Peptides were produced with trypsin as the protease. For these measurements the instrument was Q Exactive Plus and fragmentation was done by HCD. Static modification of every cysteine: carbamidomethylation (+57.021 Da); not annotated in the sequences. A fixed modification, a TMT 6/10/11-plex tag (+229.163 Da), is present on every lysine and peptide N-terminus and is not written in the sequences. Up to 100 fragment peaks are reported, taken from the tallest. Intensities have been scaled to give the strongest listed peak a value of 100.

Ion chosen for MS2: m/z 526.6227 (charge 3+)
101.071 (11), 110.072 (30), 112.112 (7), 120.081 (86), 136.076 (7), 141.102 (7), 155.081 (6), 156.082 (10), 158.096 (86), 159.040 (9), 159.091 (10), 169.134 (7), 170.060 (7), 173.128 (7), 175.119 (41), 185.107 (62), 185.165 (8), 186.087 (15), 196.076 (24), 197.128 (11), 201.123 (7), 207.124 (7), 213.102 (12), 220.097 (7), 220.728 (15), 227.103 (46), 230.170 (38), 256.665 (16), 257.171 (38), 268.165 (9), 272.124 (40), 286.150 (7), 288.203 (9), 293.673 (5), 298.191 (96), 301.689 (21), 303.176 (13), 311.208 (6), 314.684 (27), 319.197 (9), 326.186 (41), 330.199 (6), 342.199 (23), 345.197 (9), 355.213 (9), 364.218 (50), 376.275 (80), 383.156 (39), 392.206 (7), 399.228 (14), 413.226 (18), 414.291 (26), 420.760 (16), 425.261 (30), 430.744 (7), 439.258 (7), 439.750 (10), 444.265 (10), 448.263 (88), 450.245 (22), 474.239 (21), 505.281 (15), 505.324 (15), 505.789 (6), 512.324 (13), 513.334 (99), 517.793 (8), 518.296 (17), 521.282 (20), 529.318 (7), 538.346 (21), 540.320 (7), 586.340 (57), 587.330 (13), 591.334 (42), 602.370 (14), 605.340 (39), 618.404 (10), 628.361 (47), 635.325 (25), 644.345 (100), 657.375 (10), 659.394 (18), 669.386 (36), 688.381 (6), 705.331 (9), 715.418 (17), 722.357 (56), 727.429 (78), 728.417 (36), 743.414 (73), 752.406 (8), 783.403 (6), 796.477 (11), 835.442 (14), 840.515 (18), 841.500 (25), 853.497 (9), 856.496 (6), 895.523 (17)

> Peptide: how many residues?
It has 12 residues.

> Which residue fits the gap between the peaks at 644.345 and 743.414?
The two peaks differ by 99.069; this matches valine (V), residue mass 99.068.

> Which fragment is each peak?
ion	m/z
y1	175.12
y2	303.18
y3	450.25
y4	521.28
y5	635.33
y6	722.36
y7	835.44
b1	345.20
b2	474.24
b4	644.35
b5	743.41
b6	856.50
y2-NH3	286.15
y6-NH3	705.33
a5	715.42
imm Q	101.07
imm F	120.08
intact tag	230.17

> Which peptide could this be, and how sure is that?
DELGVLSNAFQR
ID confidence: 99%

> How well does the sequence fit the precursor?
Calculation gives m/z 526.6210, hence an error of +3.2 ppm.

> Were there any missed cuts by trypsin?
No.